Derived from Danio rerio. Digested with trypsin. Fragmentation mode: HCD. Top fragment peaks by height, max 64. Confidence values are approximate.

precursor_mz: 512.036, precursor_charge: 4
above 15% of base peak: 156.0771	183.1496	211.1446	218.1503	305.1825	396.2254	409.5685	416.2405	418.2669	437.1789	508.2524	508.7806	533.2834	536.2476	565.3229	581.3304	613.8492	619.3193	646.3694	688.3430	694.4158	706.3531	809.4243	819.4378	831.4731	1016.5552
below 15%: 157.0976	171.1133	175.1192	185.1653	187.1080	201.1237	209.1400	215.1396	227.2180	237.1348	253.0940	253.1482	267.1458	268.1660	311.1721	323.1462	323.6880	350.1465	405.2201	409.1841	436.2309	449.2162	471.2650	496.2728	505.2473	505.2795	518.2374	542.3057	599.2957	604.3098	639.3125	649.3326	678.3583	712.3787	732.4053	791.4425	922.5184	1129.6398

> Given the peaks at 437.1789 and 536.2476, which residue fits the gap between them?
gap=99.0687; residue=valine (V); residue mass=99.0684

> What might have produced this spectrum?
* SPDHVLGLPIGQHIYLSAK (prob. 99%)

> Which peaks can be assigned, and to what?
* 706.3531 = b7
* 613.8492 = y11++
* 183.1496 = internal LP-CO
* 508.7806 = y9++
* 581.3304 = y5
* 1016.5552 = y9
* 565.3229 = y10++
* 409.5685 = y11+++
* 508.2524 = a5
* 437.1789 = b4
* 533.2834 = internal PIGQH
* 305.1825 = y3
* 536.2476 = b5
* 831.4731 = y7
* 819.4378 = b8
* 396.2254 = internal PIGQ
* 694.4158 = y6
* 218.1503 = y2
* 416.2405 = y7++
* 211.1446 = internal LP
* 619.3193 = internal PDHVLG
* 688.3430 = b7-H2O
* 418.2669 = y4
* 646.3694 = internal PIGQHI
* 791.4425 = a8
* 323.1462 = internal GQH
* 678.3583 = a7
* 471.2650 = y8-H2O++
* 350.1465 = internal PDH
* 171.1133 = internal LG
* 268.1660 = internal GLP
* 436.2309 = internal IGQH
* 201.1237 = y2-NH3
* 409.1841 = a4
* 237.1348 = internal HV
* 649.3326 = b6
* 449.2162 = internal PDHV
* 253.0940 = internal DH
* 1129.6398 = y10
* 157.0976 = a2
* 518.2374 = b5-H2O
* 209.1400 = internal HV-CO

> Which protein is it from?
NADH-cytochrome b5 reductase (cyb5r3, Q6NYE6), residues 63 to 81.